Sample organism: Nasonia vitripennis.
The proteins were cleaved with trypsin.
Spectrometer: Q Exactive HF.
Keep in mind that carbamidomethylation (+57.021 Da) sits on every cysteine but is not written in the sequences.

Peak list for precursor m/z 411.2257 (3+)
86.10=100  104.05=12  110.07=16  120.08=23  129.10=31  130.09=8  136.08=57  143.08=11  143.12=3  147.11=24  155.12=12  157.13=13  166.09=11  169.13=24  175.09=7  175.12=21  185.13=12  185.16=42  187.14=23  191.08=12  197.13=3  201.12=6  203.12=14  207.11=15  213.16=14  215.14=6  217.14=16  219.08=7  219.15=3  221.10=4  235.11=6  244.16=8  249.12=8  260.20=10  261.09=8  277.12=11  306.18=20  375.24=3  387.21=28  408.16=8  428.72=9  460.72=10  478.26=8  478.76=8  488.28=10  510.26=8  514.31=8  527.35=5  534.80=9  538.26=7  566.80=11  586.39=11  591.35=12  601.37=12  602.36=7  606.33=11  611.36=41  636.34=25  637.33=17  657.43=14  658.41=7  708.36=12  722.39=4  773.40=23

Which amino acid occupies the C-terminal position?
Arginine, symbol R.

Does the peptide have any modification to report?
Yes, record oxidation on M4.

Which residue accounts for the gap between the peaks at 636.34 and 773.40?
Spacing 137.06 -> histidine (H), residue mass 137.06.

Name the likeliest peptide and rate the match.
1. VLVM[Oxidation]HGGLFSR (prob. 99%)

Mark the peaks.
175.12 -> y1; 636.34 -> y6; 773.40 -> y7; 387.21 -> y7^2; 460.72 -> y8^2; 510.26 -> y9^2; 566.80 -> y10^2; 213.16 -> b2; 428.72 -> y8-64^2; 478.26 -> y9-64^2; 534.80 -> y10-64^2; 185.16 -> a2; 86.10 -> immonium L/I; 104.05 -> immonium M; 110.07 -> immonium H; 120.08 -> immonium F; 478.76 -> y9-64^2 M+1

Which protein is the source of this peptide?
Serine/threonine-protein phosphatase 5 (100119577, A0A7M7J009), residues 340 to 350.

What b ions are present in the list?
b2.

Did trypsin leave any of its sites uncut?
There are none.

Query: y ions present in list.
y1, y6, y7, y8, y9 and y10.